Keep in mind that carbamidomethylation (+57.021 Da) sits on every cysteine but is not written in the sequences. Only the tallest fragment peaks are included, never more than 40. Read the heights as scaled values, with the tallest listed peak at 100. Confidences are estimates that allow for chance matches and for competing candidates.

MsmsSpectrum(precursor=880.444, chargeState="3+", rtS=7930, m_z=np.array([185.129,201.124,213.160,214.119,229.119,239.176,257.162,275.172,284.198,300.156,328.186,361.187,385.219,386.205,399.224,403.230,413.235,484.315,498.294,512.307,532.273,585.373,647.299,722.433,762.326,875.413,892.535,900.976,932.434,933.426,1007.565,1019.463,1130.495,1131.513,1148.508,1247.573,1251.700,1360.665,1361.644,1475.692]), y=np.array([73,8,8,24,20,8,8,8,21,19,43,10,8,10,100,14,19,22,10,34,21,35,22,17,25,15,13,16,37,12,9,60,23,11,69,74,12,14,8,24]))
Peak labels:
m/z 214.119: b_2
m/z 257.162: y_2-NH3
m/z 361.187: b_3
m/z 399.224: int(IDGI)
m/z 585.373: y_5
m/z 722.433: y_6
m/z 892.535: y_8
m/z 900.976: y_16²⁺
m/z 1007.565: y_9
m/z 1019.463: b_18-NH3²⁺
m/z 1251.700: y_11
Candidate sequences:
  VNFYEGEPSHDIMIDGIHPTIVR	90%
Mods: none | Formula: C118H179N31O36S | Protein: Conserved domain protein (C18E9.5, Q18091)

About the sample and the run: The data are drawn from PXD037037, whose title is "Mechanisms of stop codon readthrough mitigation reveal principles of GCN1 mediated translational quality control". Species listed for the study: Caenorhabditis elegans and Homo sapiens. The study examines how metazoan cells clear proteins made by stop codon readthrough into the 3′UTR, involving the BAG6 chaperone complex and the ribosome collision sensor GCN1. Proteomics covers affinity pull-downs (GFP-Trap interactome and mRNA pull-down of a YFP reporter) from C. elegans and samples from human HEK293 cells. Proteolytic enzyme: trypsin. MS/MS on Q Exactive HF, fragmentation by HCD.